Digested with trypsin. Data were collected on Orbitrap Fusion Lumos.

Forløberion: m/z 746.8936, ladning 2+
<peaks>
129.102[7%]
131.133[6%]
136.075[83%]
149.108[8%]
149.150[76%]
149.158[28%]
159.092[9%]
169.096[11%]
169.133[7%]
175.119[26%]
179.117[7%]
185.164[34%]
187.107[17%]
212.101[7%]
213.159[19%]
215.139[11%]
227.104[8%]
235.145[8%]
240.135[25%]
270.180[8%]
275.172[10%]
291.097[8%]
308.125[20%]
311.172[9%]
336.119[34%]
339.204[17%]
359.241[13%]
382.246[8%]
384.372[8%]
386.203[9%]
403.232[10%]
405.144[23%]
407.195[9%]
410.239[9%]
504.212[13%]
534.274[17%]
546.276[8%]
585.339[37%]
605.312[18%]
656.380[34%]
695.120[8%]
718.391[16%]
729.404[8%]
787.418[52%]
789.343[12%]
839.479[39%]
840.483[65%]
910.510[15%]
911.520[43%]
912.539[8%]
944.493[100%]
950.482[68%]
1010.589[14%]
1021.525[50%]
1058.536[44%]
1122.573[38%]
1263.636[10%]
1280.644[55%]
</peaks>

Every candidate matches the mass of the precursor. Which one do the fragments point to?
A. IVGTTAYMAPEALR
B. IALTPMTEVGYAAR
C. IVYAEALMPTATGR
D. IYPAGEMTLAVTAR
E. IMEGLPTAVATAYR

Candidate A: IVGTTAYMAPEALR. Totals of matched b and y ions: 11 for A, 1 for B, 3 for C, 1 for D and 1 for E.

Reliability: 0.99
Peak labels: [(136.075, "immonium Y"), (175.119, "y1"), (185.164, "a2"), (213.159, "b2"), (270.180, "b3"), (359.241, "y3"), (585.339, "y5"), (656.380, "y6"), (787.418, "y7"), (950.482, "y8"), (1021.525, "y9"), (1122.573, "y10"), (1263.636, "y12-17"), (1280.644, "y12")]